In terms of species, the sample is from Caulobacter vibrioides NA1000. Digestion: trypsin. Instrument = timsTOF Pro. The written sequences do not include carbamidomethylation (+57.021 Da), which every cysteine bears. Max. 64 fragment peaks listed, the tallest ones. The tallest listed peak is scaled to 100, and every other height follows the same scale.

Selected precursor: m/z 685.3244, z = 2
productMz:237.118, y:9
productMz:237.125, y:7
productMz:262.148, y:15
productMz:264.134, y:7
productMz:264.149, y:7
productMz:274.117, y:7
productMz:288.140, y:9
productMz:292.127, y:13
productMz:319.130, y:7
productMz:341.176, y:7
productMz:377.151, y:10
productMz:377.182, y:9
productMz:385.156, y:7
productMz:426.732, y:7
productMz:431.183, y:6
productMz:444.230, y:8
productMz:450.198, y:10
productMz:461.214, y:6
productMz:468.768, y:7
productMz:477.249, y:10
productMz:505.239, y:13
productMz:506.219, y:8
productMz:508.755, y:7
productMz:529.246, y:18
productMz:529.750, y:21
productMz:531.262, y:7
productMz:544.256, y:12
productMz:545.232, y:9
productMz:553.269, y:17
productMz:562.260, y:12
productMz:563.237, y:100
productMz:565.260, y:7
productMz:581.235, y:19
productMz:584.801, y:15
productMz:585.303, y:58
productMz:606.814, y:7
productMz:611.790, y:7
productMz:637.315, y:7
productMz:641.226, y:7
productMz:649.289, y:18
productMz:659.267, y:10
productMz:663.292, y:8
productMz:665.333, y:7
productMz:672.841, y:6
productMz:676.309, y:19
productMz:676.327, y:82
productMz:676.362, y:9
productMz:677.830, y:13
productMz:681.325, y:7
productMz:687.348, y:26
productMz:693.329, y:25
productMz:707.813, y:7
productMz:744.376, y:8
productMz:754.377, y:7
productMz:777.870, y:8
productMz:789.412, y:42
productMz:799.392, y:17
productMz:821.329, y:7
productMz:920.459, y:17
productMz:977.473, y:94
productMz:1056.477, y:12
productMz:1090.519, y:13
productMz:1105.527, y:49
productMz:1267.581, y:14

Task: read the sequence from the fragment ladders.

Neutral precursor mass: 1368.634 Da, from m/z 685.3244 at charge 2+.

y series (read from the C-terminus; start 19.018, water plus a proton):
y2 262.148: +243.130 = possibly D + K, or R + S
y3 377.182: +115.034 = tentatively D
y4 506.219: +129.037 = E
y5 563.237: +57.018 = G
y6 676.327: +113.090 = L/I
y7 789.412: +113.085 = L/I
y8 920.459: +131.047 = M
y9 977.473: +57.014 = G
y10 1105.527: +128.054 = Q
Last y ion to MH+: 264.11 = possibly T + Y

Reading the b ions from the N-terminus, with a proton (1.007) as the start:
b? 450.198: +449.191 = a gap of unknown composition
b? 581.235: +131.037 = M

Reading, N- to C-terminus: {264.11}QGMLLGE{115.034}{243.130} (unresolved stretches are given as masses). I and L are not distinguished.

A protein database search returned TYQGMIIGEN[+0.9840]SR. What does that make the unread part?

264.11: TY, 264.111 by calculation
115.034: N[+0.9840], 115.027 by calculation
243.130: SR, 243.133 by calculation
The peptide's calculated mass is 1368.634 Da.

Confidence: very high
Marked peaks:
a2: 237.125
y2: 262.148
internal YQ-CO: 264.134
internal YQ: 292.127
y3: 377.182
b4: 450.198
y4: 506.219
y10-H2O++: 544.256
y5-H2O: 545.232
y10++: 553.269
y5: 563.237
b5: 581.235
b6-H2O: 676.309
y6: 676.327
y7: 789.412
y8: 920.459
y9: 977.473
y10: 1105.527